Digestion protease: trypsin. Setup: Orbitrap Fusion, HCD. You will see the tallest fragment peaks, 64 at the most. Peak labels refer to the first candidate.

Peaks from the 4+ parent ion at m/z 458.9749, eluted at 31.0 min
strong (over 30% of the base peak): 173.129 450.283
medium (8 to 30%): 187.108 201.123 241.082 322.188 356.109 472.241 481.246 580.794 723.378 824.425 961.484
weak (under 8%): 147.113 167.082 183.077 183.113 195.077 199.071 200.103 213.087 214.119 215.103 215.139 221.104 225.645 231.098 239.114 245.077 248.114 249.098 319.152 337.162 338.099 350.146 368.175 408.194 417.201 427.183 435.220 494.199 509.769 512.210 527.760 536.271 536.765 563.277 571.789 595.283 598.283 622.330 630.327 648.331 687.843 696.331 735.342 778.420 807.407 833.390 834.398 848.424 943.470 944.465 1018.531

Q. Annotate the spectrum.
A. {"147.113": "y1", "450.283": "y3", "225.645": "y3^2", "622.330": "y5", "723.378": "y6", "824.425": "y7", "961.484": "y8", "481.246": "y8^2", "580.794": "y10^2", "630.327": "y11^2", "687.843": "y12^2", "201.123": "b2", "807.407": "y7-17", "943.470": "y8-18", "944.465": "y8-17", "472.241": "y8-18^2", "536.271": "y9-18^2", "536.765": "y9-17^2", "571.789": "y10-18^2", "183.113": "b2-18", "173.129": "a2", "187.108": "int. DV-28", "200.103": "int. AQ", "215.103": "int. DV", "221.104": "int. HT-18", "239.114": "int. HT", "245.077": "int. ED", "337.162": "int. AQH"}

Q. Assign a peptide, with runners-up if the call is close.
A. SIEEDVAQHTTGDFRK - firm

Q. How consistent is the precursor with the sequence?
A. Error in ppm: +0.2 (calculated m/z 458.9748).